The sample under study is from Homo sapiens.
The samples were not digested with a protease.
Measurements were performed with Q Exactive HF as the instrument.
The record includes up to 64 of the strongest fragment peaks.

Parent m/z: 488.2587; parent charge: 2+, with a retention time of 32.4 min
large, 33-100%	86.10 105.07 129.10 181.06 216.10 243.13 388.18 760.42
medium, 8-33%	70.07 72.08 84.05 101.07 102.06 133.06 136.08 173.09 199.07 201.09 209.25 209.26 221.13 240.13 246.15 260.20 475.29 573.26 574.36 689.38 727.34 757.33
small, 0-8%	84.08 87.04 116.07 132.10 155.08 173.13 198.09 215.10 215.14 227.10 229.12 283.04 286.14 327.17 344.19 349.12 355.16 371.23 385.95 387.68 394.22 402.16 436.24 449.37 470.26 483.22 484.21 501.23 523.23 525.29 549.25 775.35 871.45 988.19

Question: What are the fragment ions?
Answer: 132.10 is y1 +L; 260.20 is y2 +K; 475.29 is y4 +SQ; 574.36 is y5 +V; 689.38 is y6 +D; 760.42 is y7 +A; 216.10 is b2 +SQ; 402.16 is b4 +AD; 501.23 is b5 +V; 371.23 is y3-NH3; 871.45 is y8-NH3; 198.09 is b2-H2O; 199.07 is b2-NH3; 483.22 is b5-H2O; 286.14 is int. ADV; 344.19 is int. SQK; 72.08 is imm V; 84.05 is imm Q-NH3; 84.08 is imm K-NH3; 86.10 is imm L/I; 101.07 is imm Q

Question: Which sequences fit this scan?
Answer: SQADVSQKL, probability 0.99

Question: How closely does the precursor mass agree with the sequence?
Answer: The deviation from the calculated m/z of 488.2589 is -0.4 ppm.